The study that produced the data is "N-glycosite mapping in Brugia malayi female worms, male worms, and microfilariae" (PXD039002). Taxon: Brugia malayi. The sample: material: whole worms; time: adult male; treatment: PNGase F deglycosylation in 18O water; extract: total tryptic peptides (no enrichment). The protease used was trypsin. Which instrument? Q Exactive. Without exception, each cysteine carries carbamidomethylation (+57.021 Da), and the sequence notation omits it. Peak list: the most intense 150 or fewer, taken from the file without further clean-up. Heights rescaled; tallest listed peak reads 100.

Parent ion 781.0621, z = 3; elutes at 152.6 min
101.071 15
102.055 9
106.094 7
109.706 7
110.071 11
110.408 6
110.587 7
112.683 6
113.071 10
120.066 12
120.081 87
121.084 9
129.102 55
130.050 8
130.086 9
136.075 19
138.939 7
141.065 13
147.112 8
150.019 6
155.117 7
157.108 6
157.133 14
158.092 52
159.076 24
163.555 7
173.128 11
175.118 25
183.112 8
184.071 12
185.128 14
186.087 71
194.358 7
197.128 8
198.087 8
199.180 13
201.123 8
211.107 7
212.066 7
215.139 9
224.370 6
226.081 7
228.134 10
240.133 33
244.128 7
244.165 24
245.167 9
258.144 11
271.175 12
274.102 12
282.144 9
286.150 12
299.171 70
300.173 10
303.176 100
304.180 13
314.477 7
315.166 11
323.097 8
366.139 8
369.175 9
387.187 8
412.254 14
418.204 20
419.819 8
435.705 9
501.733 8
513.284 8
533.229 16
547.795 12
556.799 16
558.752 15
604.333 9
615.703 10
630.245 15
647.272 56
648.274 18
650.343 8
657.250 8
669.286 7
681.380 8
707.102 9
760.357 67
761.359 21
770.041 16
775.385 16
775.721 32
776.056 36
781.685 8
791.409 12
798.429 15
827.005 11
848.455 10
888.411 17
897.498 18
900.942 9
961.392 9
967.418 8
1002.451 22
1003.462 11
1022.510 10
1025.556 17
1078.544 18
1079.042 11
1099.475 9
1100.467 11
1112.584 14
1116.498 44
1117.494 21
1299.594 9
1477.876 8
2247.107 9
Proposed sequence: NALLEKEVQSLNNQLNDDQR
Probability correct: 99%
PTMs: none; Elemental formula: C96H161N31O37; Monoisotopic mass: 2340.1670 Da; Explained intensity: 65%; Backbone bonds with an ion: 17 of 19; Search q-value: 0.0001; Source protein: BMA-IFB-1, isoform b (bma-ifb-1, A0A0J9XVJ6)
Identified fragments: 175.118: y1 | 303.176: y2 | 418.204: y3 | 533.229: y4 | 647.272: y5 | 760.357: y6 | 888.411: y7 | 1002.451: y8 | 501.733: y8(2+) | 1116.498: y9 | 558.752: y9(2+) | 900.942: y15(2+) | 1078.544: y18(2+) | 186.087: b2 | 299.171: b3 | 412.254: b4 | 798.429: b7 | 897.498: b8 | 1025.556: b9 | 513.284: b9(2+) | 1112.584: b10 | 556.799: b10(2+) | 791.409: b14(2+) | 157.108: y1-18 | 286.150: y2-17 | 630.245: y5-17 | 435.705: y7-18(2+) | 1099.475: y9-17 | 1299.594: y11-17 | 282.144: b3-17 | 547.795: b10-18(2+) | 604.333: b11-18(2+) | 158.092: a2 | 271.175: a3 | 775.385: precursor-17(3+) | 157.133: AL-28 internal | 173.128: SL-28 internal | 183.112: SL-18 internal | 185.128: AL internal | 201.123: SL internal | 228.134: VQ internal | 240.133: EK-18 internal | 258.144: EK internal | 315.166: VQS internal | 369.175: EKE-18 internal | 387.187: EKE internal | 101.071: imm Q | 102.055: imm E | 300.173: b3 iso1 | 304.180: y2 iso1 | 648.274: y5 iso1 | 761.359: y6 iso1 | 775.721: precursor-17(3+) iso1 | 776.056: precursor-17(3+) iso2 | 1003.462: y8 iso1 | 1079.042: y18(2+) iso1 | 1117.494: y9 iso1